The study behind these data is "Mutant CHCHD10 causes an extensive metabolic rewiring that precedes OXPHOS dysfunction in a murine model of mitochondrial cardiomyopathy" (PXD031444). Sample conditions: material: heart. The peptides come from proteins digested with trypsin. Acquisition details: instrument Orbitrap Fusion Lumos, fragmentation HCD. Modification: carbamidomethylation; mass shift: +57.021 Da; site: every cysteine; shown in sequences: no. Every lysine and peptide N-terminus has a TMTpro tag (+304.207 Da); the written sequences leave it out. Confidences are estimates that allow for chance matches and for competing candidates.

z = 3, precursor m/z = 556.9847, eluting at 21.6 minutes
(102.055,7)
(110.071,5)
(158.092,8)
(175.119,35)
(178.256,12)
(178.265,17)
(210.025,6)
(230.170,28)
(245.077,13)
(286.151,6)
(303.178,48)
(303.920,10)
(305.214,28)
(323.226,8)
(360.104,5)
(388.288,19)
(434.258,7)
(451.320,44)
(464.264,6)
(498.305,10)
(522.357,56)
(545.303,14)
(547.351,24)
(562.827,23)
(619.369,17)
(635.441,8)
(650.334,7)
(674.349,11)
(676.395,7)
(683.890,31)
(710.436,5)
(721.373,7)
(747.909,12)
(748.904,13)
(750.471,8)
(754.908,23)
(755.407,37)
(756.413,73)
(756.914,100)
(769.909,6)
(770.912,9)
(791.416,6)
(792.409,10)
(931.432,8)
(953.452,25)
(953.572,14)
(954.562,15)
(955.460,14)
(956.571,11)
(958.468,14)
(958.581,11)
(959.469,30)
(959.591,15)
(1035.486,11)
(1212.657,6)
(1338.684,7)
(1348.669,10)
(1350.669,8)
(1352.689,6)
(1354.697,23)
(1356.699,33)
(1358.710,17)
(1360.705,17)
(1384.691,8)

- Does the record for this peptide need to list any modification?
  No, nothing to report.

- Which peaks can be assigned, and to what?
  102.055 Imm-E | 158.092 y1-NH3 | 175.119 y1 | 286.151 y2-NH3 | 303.178 y2 | 305.214 tag ion | 434.258 b1 | 498.305 b3²⁺ | 545.303 y4 | 562.827 b4²⁺ | 619.369 b5²⁺ | 674.349 y5 | 683.890 b6²⁺

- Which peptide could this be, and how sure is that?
    EKEELEQR | very high, 99%

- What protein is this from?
  Eukaryotic translation initiation factor 3 subunit A (Eif3a, P23116), residues 590 to 597.

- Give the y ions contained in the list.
  y1, y2, y4 and y5.

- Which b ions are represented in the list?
  b1, b3, b4, b5 and b6.

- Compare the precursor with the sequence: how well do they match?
  From the calculated m/z, 556.9853, an error of -1.0 ppm follows.